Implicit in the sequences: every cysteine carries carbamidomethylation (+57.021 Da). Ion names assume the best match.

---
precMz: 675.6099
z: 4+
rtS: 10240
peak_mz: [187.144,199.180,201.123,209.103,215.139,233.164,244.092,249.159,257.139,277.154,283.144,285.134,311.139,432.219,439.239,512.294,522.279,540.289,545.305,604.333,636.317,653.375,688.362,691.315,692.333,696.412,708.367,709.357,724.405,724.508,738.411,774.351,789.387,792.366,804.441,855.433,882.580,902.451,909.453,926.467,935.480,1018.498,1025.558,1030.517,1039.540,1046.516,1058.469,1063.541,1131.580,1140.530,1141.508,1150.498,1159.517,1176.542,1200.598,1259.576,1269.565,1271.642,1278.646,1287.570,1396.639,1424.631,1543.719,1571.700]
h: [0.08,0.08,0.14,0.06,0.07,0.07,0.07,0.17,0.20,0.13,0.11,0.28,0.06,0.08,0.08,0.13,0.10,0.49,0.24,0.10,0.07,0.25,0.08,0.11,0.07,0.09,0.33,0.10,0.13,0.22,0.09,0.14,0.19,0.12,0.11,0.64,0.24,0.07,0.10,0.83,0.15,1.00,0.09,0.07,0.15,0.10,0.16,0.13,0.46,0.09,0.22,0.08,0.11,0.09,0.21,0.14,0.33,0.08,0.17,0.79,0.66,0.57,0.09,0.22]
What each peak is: 604.333 y5; 804.441 y7 +SI; 935.480 y8 +M; 1063.541 y9 +Q; 1200.598 y10 +H; 1271.642 y11 +A; 636.317 y11(2+); 439.239 b4; 540.289 b5 +T; 653.375 b6 +L; 724.405 b7 +A; 926.467 b9 +SD; 1039.540 b10 +I; 1046.516 y9-NH3; 522.279 b5-H2O; 909.453 b9-NH3; 512.294 a5; 696.412 a7
Best hit: RPANTLASDIYIIAHQMSITDQIK
Confidence in the match: 99%
Explained intensity: 26%; Bond coverage: 12 of 23; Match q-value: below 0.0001; Protein: Tegumental antigen (SmTAL11, G4VA28); Position in protein: 79-102; Neutral mass: 2698.410 Da; Order not shown by the fragments: R1-N4, S8-D9, Y11-I13, S18-I19, T20-K24

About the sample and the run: The sample was obtained from Schistosoma mansoni. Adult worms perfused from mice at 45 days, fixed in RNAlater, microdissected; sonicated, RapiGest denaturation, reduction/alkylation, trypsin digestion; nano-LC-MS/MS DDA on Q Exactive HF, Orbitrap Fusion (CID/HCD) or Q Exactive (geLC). Proteolysis was carried out with trypsin.